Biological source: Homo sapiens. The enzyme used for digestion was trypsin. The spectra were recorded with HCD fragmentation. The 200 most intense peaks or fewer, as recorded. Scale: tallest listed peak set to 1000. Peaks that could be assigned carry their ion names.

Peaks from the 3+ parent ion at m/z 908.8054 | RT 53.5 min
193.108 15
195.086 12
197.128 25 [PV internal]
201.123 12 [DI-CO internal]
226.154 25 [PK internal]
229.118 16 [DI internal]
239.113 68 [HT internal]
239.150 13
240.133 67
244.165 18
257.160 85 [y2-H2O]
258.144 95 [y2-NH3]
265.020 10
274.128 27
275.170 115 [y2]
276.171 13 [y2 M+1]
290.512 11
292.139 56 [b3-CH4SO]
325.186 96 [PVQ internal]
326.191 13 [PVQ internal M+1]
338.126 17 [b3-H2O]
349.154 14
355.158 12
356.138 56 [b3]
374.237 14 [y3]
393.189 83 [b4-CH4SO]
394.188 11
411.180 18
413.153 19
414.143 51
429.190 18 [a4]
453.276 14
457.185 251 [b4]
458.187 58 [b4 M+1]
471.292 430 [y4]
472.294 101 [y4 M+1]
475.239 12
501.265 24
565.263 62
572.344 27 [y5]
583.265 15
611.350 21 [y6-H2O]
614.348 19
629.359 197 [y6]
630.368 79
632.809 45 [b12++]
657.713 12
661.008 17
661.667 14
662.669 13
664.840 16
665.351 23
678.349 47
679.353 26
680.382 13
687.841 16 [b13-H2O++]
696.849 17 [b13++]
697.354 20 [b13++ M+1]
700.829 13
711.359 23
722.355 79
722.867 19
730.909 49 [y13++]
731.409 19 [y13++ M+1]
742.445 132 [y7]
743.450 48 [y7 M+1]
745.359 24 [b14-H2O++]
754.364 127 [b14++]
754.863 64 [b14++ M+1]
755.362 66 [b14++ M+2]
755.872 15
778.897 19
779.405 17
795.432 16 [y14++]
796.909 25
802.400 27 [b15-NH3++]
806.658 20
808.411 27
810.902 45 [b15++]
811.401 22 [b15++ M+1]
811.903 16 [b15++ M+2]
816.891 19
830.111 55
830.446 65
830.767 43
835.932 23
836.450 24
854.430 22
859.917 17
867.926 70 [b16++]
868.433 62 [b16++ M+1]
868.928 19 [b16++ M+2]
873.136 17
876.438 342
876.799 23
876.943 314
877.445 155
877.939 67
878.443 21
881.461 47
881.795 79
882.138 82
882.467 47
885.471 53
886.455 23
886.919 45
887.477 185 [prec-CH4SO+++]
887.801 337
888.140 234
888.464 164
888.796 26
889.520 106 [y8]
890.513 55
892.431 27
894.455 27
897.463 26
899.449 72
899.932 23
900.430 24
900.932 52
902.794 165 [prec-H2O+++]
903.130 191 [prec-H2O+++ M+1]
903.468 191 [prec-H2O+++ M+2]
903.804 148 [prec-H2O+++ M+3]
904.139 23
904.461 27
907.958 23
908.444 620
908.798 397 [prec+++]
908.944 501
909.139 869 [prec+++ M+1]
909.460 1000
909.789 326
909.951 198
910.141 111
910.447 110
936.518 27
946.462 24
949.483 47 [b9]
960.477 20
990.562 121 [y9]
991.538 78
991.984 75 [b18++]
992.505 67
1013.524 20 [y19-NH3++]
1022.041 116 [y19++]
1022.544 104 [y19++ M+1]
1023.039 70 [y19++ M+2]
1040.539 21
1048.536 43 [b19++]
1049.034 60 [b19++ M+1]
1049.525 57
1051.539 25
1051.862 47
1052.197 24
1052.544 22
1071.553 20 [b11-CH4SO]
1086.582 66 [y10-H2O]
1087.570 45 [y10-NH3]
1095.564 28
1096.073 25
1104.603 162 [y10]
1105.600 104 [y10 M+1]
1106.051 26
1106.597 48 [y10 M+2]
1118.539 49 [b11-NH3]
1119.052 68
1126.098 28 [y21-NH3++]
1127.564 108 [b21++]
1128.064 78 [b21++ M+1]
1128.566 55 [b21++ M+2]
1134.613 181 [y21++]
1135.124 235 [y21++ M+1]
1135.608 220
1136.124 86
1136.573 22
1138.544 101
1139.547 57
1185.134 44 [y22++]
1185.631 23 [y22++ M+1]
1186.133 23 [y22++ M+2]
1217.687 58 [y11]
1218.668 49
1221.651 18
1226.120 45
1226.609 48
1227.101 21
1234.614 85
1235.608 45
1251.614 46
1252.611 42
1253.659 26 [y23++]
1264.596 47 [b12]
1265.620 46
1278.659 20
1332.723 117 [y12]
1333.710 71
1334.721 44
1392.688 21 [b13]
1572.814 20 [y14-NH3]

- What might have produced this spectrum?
  AM[+15.9949]HTPKPAVGEEKDINTFLGTPVQK (confidence 99%)